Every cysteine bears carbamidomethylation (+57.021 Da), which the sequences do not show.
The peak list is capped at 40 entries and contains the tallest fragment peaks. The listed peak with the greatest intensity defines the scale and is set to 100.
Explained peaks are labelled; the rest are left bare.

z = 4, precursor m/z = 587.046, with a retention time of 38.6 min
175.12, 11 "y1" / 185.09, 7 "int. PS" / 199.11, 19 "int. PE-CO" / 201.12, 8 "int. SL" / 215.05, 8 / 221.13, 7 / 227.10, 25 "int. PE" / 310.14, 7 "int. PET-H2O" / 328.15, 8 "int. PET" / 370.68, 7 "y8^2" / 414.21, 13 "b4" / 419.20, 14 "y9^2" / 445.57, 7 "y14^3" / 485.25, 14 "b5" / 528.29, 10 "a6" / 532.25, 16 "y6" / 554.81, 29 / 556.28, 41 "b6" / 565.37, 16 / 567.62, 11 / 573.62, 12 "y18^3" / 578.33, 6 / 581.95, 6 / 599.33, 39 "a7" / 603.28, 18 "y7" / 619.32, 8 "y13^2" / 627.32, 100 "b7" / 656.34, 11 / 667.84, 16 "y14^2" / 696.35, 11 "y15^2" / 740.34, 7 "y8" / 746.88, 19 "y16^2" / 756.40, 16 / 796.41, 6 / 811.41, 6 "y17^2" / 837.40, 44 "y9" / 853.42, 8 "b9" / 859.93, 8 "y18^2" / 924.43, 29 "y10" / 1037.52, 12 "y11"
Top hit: RAADAAAPETGPSLLSPHAGGGGER
Confidence: 0.99
Modified residues: none
Chemical formula: C97H157N33O35
Calculated monoisotopic mass: 2344.1520 Da
Matched intensity: 82%
Bonds covered: 16 of 24
Observed mass: 2344.155 Da

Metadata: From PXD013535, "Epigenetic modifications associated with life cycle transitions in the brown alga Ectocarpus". The sample originates from Ectocarpus siliculosus. Recorded for this sample: strain: Ec32; material: histones from isolated nuclei; extract: acid-extracted histones, SDS-PAGE gel band, protease digest. Digested with trypsin. Acquisition: HCD on Q Exactive HF-X.